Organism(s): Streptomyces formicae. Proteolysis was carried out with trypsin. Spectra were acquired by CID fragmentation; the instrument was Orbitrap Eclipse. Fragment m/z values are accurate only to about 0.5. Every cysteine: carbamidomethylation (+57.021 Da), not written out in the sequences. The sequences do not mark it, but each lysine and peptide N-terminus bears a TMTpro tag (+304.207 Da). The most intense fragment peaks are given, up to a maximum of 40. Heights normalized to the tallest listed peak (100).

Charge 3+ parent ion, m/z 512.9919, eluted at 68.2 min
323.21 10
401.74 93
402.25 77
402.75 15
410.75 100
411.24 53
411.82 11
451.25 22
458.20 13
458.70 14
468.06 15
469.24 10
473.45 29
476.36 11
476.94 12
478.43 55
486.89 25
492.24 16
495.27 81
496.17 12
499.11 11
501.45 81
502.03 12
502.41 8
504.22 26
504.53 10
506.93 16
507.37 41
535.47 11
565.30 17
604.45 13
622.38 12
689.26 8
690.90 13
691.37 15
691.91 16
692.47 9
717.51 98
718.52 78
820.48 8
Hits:
- VVTLPTGNK (prob. 99%)
Calculated mass: 1535.9532 Da
Error: +0.4 ppm
Intensity explained: 30%
Cleavages seen: 5 of 8
Protein match: Nickel ABC transporter, periplasmic nickel-binding protein nikA2 (KY5_0784c, A0A291Q2H3)
Organism: Streptomyces formicae
Stretches of unproven order: V1-T3, P5-T6
Peak labels:
410.75,y5²⁺
717.51,b4
507.37,parent-H2O³⁺
486.89,b7²⁺
451.25,y1
565.30,y2
458.20,b6²⁺ or y6-H2O²⁺
604.45,b3
622.38,y3
820.48,y5